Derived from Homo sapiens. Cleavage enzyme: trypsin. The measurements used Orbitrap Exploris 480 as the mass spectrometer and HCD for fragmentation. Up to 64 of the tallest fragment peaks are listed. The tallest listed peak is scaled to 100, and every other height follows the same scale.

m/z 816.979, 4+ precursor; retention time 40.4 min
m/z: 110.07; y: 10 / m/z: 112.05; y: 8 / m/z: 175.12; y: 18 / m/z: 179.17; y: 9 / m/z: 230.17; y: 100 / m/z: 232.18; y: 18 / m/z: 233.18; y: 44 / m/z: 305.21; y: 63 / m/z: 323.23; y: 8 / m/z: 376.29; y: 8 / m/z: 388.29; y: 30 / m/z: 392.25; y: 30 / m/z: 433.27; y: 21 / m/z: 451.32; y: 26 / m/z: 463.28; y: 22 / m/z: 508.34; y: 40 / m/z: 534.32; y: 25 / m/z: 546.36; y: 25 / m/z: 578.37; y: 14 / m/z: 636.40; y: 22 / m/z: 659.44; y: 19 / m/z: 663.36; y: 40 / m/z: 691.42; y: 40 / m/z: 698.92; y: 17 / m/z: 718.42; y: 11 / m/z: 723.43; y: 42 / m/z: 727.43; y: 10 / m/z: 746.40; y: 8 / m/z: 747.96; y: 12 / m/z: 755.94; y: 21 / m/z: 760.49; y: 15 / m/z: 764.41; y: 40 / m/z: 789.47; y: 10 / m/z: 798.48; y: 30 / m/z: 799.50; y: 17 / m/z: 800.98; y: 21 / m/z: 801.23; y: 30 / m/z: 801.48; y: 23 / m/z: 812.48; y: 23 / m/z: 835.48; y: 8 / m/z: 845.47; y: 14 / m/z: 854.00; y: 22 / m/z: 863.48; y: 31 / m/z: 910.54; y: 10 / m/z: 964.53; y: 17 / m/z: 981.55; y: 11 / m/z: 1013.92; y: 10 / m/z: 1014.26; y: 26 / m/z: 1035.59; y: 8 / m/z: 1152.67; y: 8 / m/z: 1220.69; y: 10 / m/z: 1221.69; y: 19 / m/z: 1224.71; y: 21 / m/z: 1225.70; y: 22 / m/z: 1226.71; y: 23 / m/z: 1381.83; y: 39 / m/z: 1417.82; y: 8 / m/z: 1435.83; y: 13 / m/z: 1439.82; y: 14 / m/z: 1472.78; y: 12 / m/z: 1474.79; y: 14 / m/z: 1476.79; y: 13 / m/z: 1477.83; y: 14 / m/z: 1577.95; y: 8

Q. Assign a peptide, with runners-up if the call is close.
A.
- (+304.21)-SAAETVTK(+304.21)GGIM(+15.99)LPEK(+304.21)SQGK(+304.21) (confidence 99%)

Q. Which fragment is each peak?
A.
y1 +K(+304.21): 451.32
y2 +G: 508.34
y3 +Q: 636.40
y4 +S: 723.43
y5²⁺ +K(+304.21): 578.37
y7 +PE: 1381.83
y7²⁺: 691.42
y8²⁺ +L: 747.96
y14³⁺: 801.48
b1 +(+304.21)-S: 392.25
b2 +A: 463.28
b3 +A: 534.32
b4 +E: 663.36
b5 +T: 764.41
b6 +V: 863.48
b7 +T: 964.53
b8²⁺ +K(+304.21): 698.92
b9²⁺ +G: 727.43
b10²⁺ +G: 755.94
b11²⁺ +I: 812.48
y9-CH4SO: 1577.95
b5-H2O: 746.40
b6-H2O: 845.47
b9-H2O²⁺: 718.42
a6: 835.48
p-CH4SO⁴⁺: 800.98
intact tag: 305.21
p-CH4SO⁴⁺ M+1: 801.23

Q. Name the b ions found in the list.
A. b1, b2, b3, b4, b5, b6, b7, b8, b9, b10 and b11.

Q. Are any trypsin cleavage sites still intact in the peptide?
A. Yes, 2; the enzyme did not cut after K8 and K16.

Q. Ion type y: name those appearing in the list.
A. y1, y2, y3, y4, y5, y7, y8 and y14.

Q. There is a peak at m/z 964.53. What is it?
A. Assignment for m/z 964.53: b7, i.e. the first 7 residues (SAAETVT), charge 1+.